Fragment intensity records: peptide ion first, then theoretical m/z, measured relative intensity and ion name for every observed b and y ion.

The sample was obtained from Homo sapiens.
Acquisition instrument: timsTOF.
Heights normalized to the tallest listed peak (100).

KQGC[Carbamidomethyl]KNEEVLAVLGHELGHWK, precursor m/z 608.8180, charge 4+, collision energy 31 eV
(333.19 39) y2
(358.68 74) b6(2+)
(482.24 79) y8(2+)
(487.72 100) b8(2+)
(527.27 42) y4
(537.26 47) b9(2+)
(538.79 63) y9(2+)
(593.80 88) b10(2+)
(623.84 28) y11(2+)
(629.32 55) b11(2+)
(640.36 58) y5
(680.38 68) y12(2+)
(769.40 62) y6
(845.39 50) b7
(896.95 45) b16(2+)
(915.98 69) y16(2+)
(963.48 25) y8
(1076.56 14) y9

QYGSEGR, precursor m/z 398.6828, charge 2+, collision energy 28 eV
(361.18 19) y3
(448.22 36) y4
(505.24 100) y5
(622.25 24) b6
(668.30 63) y6

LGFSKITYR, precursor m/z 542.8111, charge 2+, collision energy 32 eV
(338.18 35) y2
(552.31 75) y4
(680.41 64) y5
(767.44 56) y6
(910.50 100) b8
(971.53 44) y8